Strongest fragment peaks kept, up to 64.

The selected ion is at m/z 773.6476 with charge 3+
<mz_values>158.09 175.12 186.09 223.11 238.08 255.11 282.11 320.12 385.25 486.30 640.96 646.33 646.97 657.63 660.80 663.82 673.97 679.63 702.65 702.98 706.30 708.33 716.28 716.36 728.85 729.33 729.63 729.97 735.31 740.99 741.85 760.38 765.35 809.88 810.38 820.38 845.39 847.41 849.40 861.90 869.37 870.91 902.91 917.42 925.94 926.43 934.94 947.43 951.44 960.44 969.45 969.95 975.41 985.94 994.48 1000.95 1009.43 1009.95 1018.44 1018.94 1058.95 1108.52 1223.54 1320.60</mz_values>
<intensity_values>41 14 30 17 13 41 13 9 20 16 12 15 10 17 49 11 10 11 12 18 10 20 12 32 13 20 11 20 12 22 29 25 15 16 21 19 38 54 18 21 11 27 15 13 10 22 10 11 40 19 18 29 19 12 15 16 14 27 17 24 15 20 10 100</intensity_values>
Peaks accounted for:
ion	m/z
y1 +R	175.12
y3 +PI	385.25
y4 +T	486.30
y5 +C(cam)	646.33
y6 +N	760.38
y7 +S	847.41
y8 +F	994.48
y9 +N	1108.52
y10 +D	1223.54
y11 +P	1320.60
y11(2+)	660.80
y12(2+) +H	729.33
y14(2+) +S(ph)L	869.37
b2 +NA	186.09
y14-H3PO4(2+)	820.38
y15-H3PO4(2+)	870.91
y16-H3PO4(2+)	934.94
y16-NH3(2+)	975.41
y17-H3PO4(2+)	1018.44
b3-H3PO4	255.11
a2	158.09
p-H3PO4(3+)	740.99
y17-H3PO4(2+) M+1	1018.94
Best hit: NAS(ph)QTS(ph)LHPDNFSNC(cam)TPIR
Confidence: secure, 98%
Modifications: phosphorylation on S3, phosphorylation on S6 and carbamidomethylation on C15
Chemical formula: C89H141N29O38P2S
Precursor mass error: +0.9 ppm
Intensity explained: 47%
Measured neutral mass: 2317.921 Da
Order not fixed by the main ion series: N1-A2, S3-T5, S6-L7, P17-I18

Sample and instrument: Species listed for the study: Saccharomyces cerevisiae and Homo sapiens. Sample details: extract: phosphopeptides (Fe(III)-IMAC enrichment). MS used: Orbitrap Fusion Lumos.